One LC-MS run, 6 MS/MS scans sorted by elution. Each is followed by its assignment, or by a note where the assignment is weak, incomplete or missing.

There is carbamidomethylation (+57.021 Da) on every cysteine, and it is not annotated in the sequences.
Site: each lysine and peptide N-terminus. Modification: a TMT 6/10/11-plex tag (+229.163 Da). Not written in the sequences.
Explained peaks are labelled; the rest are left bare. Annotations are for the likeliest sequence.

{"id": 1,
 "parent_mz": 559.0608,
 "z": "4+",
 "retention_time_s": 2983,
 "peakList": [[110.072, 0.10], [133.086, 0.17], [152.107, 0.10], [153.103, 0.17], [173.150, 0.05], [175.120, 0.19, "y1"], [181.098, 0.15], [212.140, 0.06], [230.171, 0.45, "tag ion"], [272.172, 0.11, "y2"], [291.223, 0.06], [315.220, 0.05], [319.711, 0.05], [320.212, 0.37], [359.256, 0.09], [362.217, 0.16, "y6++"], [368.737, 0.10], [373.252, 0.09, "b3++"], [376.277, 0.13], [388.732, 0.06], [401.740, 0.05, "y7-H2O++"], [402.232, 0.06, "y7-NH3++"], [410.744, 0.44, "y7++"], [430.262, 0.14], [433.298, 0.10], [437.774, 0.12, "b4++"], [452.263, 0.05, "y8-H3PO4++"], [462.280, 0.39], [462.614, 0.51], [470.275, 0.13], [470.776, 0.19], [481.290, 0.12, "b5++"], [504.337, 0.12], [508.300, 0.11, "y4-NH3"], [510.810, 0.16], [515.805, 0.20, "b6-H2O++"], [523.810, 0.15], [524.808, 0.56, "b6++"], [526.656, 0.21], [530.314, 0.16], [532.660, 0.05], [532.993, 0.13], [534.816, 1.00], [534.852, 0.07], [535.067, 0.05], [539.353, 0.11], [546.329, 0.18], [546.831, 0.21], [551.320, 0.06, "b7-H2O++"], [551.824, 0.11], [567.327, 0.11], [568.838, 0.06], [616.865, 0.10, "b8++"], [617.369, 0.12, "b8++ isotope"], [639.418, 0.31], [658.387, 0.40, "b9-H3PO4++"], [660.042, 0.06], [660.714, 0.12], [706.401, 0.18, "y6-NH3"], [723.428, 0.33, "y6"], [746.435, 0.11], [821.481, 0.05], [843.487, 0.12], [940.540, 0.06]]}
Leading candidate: KASESSALT[Phospho]PPTPRPR 95%
Bond coverage: 9 of 15; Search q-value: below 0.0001

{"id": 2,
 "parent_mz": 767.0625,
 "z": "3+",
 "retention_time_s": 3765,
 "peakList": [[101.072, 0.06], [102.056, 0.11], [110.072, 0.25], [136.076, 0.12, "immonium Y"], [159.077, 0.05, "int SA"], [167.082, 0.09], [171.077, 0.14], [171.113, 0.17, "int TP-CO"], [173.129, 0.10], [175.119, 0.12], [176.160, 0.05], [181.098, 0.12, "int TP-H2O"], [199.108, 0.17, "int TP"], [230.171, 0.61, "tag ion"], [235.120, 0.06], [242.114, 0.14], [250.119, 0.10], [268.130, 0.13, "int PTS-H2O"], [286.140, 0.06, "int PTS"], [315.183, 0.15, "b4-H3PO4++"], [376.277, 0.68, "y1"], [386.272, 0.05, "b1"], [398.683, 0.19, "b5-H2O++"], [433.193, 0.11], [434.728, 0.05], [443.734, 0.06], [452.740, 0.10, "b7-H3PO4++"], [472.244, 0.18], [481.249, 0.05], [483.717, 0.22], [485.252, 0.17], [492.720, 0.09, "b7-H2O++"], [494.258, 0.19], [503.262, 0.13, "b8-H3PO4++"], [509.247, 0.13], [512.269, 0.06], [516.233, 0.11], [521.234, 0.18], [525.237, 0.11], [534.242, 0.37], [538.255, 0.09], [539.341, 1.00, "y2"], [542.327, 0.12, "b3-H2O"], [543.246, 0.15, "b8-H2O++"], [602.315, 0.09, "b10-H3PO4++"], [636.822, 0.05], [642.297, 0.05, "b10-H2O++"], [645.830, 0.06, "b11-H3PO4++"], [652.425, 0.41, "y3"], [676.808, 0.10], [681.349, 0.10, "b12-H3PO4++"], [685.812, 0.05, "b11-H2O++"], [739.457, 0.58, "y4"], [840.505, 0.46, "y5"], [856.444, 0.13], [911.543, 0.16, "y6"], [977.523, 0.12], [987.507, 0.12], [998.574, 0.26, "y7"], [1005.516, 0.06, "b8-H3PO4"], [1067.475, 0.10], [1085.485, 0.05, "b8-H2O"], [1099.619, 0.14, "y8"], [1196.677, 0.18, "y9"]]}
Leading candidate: RSSS[Phospho]SSTTPTSATSLYK 35%; else RSS[Phospho]SSSTTPTSATSLYK 35%; else RS[Phospho]SSSSTTPTSATSLYK 15%
The peaks do not settle the modification site.

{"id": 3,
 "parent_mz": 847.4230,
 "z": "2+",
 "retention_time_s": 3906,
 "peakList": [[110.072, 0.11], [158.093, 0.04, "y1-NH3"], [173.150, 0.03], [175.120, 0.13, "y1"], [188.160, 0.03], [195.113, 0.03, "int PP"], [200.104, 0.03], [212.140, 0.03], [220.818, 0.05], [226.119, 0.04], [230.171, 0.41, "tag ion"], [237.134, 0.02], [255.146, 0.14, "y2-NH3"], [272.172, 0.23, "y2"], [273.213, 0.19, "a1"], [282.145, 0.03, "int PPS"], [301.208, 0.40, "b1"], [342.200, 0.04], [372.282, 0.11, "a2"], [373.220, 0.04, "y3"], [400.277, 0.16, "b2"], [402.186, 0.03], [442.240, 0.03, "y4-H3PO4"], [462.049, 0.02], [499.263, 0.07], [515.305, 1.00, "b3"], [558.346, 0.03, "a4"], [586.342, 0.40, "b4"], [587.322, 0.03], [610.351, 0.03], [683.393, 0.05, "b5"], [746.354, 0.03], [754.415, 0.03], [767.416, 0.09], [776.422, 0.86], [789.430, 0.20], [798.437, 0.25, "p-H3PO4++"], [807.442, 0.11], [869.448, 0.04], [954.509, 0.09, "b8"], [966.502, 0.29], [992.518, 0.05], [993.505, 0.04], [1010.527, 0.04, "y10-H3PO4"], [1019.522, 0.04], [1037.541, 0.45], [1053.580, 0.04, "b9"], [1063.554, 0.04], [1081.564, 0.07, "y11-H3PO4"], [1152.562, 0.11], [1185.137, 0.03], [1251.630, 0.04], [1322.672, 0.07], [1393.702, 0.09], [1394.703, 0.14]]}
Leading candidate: AVDAPPSSVTS[Phospho]TPR 75%; else AVDAPPSSVT[Phospho]STPR 15%; else AVDAPPSSVTST[Phospho]PR 5%
The peaks do not settle the modification site.

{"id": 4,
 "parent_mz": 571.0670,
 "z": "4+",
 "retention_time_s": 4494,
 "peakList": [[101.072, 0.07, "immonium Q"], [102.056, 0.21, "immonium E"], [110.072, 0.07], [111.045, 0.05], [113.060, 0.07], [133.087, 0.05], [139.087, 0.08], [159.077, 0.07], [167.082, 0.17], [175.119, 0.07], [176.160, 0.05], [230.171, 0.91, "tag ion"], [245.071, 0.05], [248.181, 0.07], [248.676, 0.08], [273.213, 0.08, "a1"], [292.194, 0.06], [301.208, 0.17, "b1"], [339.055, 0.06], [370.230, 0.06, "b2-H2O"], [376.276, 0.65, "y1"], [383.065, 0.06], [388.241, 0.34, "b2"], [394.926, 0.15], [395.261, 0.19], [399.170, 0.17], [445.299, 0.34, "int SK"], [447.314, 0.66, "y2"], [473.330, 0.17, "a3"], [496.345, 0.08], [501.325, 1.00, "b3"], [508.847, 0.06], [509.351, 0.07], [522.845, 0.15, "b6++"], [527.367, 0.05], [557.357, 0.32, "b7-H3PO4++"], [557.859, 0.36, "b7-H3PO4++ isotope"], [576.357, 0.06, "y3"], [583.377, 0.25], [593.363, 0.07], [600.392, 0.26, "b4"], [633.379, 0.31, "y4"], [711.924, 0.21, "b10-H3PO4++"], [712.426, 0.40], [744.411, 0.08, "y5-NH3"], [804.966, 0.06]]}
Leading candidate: ASLVSKS[Phospho]PPDQGEAK 95%
Bond coverage: 9 of 14; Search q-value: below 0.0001

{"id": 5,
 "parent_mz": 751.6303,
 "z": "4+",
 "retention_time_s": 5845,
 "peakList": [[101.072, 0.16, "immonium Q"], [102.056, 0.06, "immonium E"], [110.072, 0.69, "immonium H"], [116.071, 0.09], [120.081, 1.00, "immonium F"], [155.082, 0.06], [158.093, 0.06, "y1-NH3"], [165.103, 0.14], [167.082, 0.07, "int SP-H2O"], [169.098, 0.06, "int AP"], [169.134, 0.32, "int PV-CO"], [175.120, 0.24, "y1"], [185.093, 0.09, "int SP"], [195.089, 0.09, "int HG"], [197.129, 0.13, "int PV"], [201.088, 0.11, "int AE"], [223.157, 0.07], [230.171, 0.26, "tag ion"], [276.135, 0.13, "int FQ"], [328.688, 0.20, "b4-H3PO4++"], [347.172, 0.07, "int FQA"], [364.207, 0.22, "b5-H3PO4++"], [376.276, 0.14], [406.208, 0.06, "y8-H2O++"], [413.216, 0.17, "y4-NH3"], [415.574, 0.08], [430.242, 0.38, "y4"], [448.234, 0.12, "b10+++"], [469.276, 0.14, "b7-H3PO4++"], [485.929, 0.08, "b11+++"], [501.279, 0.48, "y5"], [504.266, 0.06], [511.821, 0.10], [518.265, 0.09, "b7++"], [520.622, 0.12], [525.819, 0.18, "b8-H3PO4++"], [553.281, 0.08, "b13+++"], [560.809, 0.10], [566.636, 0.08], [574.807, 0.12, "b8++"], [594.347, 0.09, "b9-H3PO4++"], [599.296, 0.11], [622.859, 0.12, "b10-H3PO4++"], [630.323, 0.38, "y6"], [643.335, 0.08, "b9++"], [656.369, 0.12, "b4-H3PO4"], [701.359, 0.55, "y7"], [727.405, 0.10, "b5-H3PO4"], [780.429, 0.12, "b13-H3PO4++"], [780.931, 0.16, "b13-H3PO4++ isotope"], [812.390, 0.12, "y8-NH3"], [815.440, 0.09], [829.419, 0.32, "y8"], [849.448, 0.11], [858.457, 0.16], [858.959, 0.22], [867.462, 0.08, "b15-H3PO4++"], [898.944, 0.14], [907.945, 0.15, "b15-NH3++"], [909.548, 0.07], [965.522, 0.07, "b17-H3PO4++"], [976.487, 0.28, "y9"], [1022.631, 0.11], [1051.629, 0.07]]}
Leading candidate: RSNS[Phospho]APLIHGLSDSSPVFQAEAPSAR 70%; else RS[Phospho]NSAPLIHGLSDSSPVFQAEAPSAR 25%
The peaks do not settle the modification site.

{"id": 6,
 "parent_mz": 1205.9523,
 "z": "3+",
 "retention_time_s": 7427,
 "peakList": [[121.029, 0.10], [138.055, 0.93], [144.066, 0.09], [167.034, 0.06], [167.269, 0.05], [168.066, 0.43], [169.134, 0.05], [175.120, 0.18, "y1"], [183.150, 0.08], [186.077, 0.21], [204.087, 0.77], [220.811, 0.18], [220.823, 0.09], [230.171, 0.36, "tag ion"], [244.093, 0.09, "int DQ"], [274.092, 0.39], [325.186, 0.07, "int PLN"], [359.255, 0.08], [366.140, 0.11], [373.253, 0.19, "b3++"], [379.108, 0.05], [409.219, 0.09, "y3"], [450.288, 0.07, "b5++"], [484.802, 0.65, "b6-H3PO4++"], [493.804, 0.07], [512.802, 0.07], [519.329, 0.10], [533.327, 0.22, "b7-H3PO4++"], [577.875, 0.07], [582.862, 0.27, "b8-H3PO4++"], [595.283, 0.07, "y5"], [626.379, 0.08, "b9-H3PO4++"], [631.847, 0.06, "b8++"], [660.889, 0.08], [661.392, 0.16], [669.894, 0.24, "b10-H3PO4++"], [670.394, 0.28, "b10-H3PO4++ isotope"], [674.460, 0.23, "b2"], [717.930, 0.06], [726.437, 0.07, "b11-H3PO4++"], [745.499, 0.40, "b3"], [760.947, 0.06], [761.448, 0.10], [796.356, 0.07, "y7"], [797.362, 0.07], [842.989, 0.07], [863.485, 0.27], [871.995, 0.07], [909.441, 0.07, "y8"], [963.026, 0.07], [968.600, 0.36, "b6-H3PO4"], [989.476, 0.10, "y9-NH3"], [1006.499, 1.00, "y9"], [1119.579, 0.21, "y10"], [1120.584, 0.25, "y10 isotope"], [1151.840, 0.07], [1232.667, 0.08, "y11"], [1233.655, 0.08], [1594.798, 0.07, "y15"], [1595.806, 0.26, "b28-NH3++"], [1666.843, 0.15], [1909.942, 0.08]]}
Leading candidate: SKAPGS[Phospho]PVSSLSADQASSSTLLPLNSGEFSR 99%
Bond coverage: 13 of 30

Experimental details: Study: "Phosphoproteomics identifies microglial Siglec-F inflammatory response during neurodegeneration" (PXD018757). Sample organism: Mus musculus. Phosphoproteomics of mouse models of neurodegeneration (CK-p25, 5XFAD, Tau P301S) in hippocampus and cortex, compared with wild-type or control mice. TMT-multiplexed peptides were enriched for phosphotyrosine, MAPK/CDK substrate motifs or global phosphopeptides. Digest: trypsin. The technique used to fragment the peptides was HCD.